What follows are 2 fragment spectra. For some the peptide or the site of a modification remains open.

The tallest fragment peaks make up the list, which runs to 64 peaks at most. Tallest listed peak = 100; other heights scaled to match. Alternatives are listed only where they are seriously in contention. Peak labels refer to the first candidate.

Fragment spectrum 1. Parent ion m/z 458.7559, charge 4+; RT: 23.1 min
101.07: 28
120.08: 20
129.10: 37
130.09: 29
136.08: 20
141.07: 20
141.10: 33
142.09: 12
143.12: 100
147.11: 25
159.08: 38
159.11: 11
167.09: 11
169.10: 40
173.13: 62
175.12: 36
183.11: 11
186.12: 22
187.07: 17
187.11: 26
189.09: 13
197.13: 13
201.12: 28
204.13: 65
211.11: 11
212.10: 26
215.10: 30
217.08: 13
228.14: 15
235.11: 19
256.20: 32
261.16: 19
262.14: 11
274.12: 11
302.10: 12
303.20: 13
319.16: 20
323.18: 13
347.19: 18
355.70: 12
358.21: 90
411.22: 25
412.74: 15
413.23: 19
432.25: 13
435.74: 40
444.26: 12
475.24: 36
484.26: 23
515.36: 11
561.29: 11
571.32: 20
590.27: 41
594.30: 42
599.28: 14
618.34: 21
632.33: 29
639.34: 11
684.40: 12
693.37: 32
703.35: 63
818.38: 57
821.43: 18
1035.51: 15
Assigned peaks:
147.11	y_1 +K
261.16	y_2 +N
358.21	y_3 +P
571.32	y_5 +NV
684.40	y_6 +I
186.12	b_1 +[Carbamidomethyl]-K
323.18	b_2 +H
594.30	b_5 +AAE
693.37	b_6 +V
347.19	b_6^2
821.43	b_7 +Q
411.22	b_7^2
1035.51	b_9 +VD
129.10	y_1-18
130.09	y_1-17
101.07	imm. Q
Best candidate: [Carbamidomethyl]-KHAAEVQVDLINVPNK
ID confidence: 0.80
Lower-ranked matches: K[Carbamidomethyl]HAAEVQVDLINVPNK - 0.05; something unlisted - 0.15
These differ only in where the modification sits.

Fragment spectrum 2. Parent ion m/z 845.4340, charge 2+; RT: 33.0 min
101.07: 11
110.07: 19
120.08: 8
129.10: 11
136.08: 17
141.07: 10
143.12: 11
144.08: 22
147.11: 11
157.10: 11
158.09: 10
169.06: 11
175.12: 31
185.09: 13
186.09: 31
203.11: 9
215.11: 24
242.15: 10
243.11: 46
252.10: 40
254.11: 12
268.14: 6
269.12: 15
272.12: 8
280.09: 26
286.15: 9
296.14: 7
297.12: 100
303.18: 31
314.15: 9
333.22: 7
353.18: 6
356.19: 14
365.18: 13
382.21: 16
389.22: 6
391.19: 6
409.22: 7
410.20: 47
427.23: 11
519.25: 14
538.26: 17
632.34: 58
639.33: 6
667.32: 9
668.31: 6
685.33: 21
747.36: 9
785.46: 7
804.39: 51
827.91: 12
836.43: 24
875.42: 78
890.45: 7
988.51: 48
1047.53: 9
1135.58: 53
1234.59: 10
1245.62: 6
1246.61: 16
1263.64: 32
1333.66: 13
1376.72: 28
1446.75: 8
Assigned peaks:
175.12	y_1 +R
303.18	y_2 +Q
519.25	y_4 +SE
632.34	y_5 +I
747.36	y_6 +D
804.39	y_7 +G
875.42	y_8 +A
988.51	y_9 +L
1135.58	y_10 +F
1263.64	y_11 +Q
1376.72	y_12 +L
186.09	b_1 +[Carbamidomethyl]-Q
314.15	b_2 +Q
427.23	b_3 +L
1245.62	y_11-18
1246.61	y_11-17
296.14	b_2-18
297.12	b_2-17
409.22	b_3-18
410.20	b_3-17
538.26	b_4-17
685.33	b_5-17
158.09	a_1
286.15	a_2
836.43	p-18^2
242.15	int QL
389.22	int LQF
101.07	imm. Q
120.08	imm. F
Best candidate: [Carbamidomethyl]-QQLQFLAGDISEQR
ID confidence: 0.25
Lower-ranked matches: something unlisted - 0.75

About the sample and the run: Organism: Methylomonas sp. Cell lysate proteins (100 µg) in TEAB reduced with DTT, alkylated with IAA, trypsin-digested, desalted on Oasis HLB; nanoLC on PepMap C18 50 cm, 130 min gradient; Q Exactive Plus positive mode, data-dependent top 12. Conditions of this sample: strain: DH-1; material: cells; medium: nitrate mineral salts medium with 20% methane. Digestion of the proteins employed trypsin. Acquisition details: instrument Q Exactive Plus, fragmentation HCD.